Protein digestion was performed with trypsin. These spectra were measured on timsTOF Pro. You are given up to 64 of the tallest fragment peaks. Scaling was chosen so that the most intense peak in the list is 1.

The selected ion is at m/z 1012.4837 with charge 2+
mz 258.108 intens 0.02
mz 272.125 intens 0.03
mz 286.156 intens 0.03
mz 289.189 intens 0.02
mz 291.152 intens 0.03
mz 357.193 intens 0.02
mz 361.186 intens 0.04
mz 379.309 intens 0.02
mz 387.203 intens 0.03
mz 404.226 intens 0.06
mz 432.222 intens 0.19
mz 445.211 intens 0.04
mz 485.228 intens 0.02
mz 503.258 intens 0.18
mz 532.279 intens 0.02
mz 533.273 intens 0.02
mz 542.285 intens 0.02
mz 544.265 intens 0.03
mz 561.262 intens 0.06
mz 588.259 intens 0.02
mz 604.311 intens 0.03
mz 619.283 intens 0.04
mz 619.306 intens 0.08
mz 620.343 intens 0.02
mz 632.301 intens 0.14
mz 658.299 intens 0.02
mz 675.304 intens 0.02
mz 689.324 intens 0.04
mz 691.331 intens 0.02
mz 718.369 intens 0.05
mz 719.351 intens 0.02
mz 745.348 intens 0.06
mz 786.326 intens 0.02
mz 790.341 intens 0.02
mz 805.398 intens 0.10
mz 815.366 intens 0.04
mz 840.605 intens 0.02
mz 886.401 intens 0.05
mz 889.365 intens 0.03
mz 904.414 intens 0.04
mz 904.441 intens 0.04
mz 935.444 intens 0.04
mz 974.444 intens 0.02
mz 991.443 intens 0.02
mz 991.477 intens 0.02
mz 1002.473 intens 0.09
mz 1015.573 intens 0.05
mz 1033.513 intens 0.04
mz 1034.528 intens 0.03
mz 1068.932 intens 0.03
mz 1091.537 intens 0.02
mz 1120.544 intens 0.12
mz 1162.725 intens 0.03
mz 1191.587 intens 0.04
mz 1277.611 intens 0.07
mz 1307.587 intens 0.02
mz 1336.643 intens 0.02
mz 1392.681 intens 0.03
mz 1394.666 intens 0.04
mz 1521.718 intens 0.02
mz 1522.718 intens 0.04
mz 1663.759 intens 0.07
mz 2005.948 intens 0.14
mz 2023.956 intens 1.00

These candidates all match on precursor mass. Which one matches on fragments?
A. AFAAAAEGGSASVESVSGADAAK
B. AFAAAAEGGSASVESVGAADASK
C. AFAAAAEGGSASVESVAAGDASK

A: AFAAAAEGGSASVESVSGADAAK. In terms of matched b and y ions, the counts are 18 for A, 16 for B and 16 for C.

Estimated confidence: 0.99
What each peak is: 289.189 [y3], 532.279 [y6], 619.306 [y7], 718.369 [y8], 805.398 [y9], 1033.513 [y11], 1120.544 [y12], 1191.587 [y13], 1392.681 [y16], 1521.718 [y17], 1663.759 [y19], 361.186 [b4], 432.222 [b5], 503.258 [b6], 632.301 [b7], 689.324 [b8], 904.414 [b11], 991.443 [b12], 815.366 [b10-H2O], 886.401 [b11-H2O], 404.226 [a5], 604.311 [a7], 2023.956 [precursor], 258.108 [internal AEG], 272.125 [internal AAE]